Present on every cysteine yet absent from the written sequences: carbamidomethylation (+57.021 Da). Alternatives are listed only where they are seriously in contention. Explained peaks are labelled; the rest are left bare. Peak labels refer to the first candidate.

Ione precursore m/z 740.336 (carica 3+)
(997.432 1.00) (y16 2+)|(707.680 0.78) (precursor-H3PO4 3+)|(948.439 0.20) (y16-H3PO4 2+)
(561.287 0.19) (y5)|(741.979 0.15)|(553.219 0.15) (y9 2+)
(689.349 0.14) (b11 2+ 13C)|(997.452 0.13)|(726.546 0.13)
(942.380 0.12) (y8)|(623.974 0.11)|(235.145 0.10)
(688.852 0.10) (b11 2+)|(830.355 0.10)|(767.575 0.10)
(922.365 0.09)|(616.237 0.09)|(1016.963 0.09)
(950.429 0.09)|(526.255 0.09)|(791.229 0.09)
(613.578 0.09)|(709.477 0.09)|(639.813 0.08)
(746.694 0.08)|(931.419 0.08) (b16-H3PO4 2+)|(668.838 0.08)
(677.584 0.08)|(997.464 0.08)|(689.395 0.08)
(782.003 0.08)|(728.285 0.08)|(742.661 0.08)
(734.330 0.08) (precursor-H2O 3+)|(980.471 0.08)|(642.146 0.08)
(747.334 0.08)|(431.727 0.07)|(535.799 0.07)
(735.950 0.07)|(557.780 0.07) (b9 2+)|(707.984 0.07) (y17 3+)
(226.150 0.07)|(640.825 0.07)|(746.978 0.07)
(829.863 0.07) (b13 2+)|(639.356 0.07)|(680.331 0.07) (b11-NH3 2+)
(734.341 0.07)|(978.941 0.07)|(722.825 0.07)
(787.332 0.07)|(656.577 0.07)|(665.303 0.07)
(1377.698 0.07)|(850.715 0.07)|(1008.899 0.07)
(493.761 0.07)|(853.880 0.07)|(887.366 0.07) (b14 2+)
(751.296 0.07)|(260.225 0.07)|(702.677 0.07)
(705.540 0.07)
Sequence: PKPVRDEYEYVS[+79.9663]DDGELK - 90%
Molecular formula: C94H144N23O37P | Matched intensity: 44% | Bonds covered: 7 of 17 | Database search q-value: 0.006 | Order not fixed by the main ion series: P3-E9, S12-D13, G15-K18

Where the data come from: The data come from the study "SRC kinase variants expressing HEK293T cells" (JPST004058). The sample was prepared from Homo sapiens. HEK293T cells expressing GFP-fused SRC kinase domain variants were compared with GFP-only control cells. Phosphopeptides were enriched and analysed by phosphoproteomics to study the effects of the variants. The sample: strain: HEK293T; material: cell lysate; extract: TiO2 phosphopeptide enrichment. Peptides were generated by digestion with trypsin.